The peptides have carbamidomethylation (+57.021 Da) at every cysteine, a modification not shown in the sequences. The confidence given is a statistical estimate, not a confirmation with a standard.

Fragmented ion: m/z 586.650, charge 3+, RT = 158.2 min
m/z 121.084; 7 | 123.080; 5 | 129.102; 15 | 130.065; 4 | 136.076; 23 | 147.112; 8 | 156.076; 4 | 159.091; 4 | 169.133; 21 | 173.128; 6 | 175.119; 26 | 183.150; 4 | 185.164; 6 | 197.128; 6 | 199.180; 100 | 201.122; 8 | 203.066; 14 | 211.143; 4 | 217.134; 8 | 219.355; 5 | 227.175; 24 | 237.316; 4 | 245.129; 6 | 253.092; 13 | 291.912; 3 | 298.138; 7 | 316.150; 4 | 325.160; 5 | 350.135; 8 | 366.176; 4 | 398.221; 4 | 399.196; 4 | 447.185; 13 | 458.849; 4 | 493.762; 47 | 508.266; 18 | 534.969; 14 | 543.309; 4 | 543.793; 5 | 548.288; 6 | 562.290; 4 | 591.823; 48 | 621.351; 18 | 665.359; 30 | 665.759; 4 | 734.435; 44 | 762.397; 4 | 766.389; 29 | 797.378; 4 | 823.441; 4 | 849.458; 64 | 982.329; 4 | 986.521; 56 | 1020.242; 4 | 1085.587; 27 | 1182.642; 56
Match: LLSDFPVHDLIFWR
How sure: 99%
PTMs: none
Elemental formula: C86H124N20O20
Monoisotopic mass: 1756.9301 Da
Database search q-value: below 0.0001
Source protein: Reticulon-3 (Rtn3, Q9ES97)
Location: 770-783
Taxon: Mus musculus
Peak identities: 175.119 [y1+], 508.266 [y3+], 621.351 [y4+], 734.435 [y5+], 849.458 [y6+], 986.521 [y7+], 493.762 [y7++], 1085.587 [y8+], 1182.642 [y9+], 591.823 [y9++], 665.359 [y10++], 766.389 [y12++], 227.175 [b2+], 199.180 [a2+], 169.133 [internal PV-CO], 173.128 [internal LS-CO], 197.128 [internal PV], 201.122 [internal LS], 203.066 [internal SD], 217.134 [internal FP-CO], 245.129 [internal FP], 253.092 [internal HD], 298.138 [internal LSD-H2O], 316.150 [internal LSD], 350.135 [internal SDF], 366.176 [internal HDL], 447.185 [internal SDFP], 159.091 [immonium W]

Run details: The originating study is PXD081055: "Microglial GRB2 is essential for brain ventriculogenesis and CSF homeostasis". Source organism: Mus musculus. For digestion, trypsin was used. How were the spectra acquired? On Q Exactive Plus, using HCD.